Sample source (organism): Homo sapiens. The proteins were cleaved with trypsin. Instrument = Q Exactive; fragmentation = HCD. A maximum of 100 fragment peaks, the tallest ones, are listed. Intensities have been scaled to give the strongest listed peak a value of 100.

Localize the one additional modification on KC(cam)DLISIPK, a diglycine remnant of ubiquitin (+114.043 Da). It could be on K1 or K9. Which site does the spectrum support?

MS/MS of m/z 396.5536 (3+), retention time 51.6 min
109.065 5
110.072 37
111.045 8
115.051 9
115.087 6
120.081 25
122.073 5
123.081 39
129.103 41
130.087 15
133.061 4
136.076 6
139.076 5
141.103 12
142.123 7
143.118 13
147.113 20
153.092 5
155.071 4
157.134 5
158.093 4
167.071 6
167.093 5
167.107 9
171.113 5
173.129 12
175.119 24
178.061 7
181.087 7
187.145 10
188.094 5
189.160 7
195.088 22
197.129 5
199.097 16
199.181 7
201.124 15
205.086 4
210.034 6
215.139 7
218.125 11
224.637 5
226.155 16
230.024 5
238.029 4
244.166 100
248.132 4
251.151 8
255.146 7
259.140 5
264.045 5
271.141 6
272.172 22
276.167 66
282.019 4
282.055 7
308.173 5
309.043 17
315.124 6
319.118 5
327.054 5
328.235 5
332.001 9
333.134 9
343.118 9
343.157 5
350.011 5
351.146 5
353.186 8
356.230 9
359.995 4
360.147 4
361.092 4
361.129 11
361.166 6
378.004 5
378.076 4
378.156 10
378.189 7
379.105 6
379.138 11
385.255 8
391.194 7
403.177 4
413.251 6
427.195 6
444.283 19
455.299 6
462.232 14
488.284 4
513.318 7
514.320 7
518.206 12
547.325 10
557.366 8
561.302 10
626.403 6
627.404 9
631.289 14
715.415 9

The modification is on K1: K(gg)C(cam)DLISIPK. Putting the modification on K1 matches y(1) at 147.113, y(2) at 244.166 and y(4) at 444.283; putting it on K9 does not.

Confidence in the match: 99%
Interpreted peaks: y(1)-H2O at 129.10 | y(1)-NH3 at 130.09 | y(1) at 147.11 | y(2)-H2O at 226.16 | y(2) at 244.17 | b(2) at 403.18 | y(4) at 444.28 | b(3) at 518.21 | y(5) at 557.37 | b(4) at 631.29